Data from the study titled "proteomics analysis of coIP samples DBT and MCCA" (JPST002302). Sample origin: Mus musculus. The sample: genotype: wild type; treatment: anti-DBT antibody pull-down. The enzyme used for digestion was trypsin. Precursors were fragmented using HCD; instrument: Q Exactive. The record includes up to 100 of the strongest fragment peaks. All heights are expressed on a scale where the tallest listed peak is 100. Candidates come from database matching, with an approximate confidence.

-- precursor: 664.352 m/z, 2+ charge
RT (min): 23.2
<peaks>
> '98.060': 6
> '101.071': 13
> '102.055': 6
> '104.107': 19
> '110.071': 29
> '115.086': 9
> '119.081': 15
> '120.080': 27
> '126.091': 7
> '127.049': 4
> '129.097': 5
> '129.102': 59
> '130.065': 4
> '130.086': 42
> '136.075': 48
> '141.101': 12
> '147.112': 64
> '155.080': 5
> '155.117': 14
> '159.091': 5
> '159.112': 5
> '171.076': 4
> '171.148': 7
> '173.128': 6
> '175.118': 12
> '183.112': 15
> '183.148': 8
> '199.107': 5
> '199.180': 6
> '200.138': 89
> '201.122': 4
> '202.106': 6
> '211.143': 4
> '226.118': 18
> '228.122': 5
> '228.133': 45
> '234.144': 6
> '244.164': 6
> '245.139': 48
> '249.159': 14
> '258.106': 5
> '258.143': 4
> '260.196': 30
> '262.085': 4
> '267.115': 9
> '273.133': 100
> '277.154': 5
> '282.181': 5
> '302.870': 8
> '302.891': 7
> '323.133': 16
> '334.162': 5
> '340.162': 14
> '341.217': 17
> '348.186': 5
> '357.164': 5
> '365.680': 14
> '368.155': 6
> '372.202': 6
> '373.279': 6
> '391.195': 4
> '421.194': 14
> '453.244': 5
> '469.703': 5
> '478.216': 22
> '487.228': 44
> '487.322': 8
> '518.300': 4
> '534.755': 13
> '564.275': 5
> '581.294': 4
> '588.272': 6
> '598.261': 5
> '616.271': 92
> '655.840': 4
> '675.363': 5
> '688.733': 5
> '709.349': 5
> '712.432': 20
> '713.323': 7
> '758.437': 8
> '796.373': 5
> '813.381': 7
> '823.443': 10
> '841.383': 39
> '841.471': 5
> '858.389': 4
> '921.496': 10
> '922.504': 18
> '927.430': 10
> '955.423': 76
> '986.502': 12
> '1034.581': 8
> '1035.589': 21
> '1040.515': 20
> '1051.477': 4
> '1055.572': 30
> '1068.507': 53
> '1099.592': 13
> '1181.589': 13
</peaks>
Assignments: none
Matches: unassigned